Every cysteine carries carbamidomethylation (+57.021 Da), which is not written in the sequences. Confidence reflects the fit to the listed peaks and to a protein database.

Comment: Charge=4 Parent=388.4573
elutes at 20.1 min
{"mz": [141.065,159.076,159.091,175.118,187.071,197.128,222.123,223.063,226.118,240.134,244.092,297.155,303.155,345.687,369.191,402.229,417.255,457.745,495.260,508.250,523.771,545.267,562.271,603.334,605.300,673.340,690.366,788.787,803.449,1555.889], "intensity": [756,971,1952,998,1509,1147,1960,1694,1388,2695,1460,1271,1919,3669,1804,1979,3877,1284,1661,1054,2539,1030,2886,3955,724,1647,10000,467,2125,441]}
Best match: QKFTGGELSWNRK, probability 99%
Mods: none | Molecular formula: C69H107N21O20 | Calculated mass: 1549.8001 Da | Protein: LGFP repeat protein (MSMEG_2739, A0QVY4) | Species: Mycolicibacterium smegmatis
Fragment annotation: y3 (417.255), y4 (603.334), y5 (690.366), y5++ (345.687), y6 (803.449), y6++ (402.229), y8++ (495.260), y9++ (523.771), y5-NH3 (673.340), y7-H2O++ (457.745), b2-NH3 (240.134), b5-NH3 (545.267), TG-H2O internal (141.065), TG internal (159.076), GE internal (187.071), GGE internal (244.092), immonium W (159.091)

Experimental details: The sample analysed here came from Mycolicibacterium smegmatis. Proteins were subjected to digestion with trypsin. MS/MS on Orbitrap Fusion Lumos, fragmentation by HCD.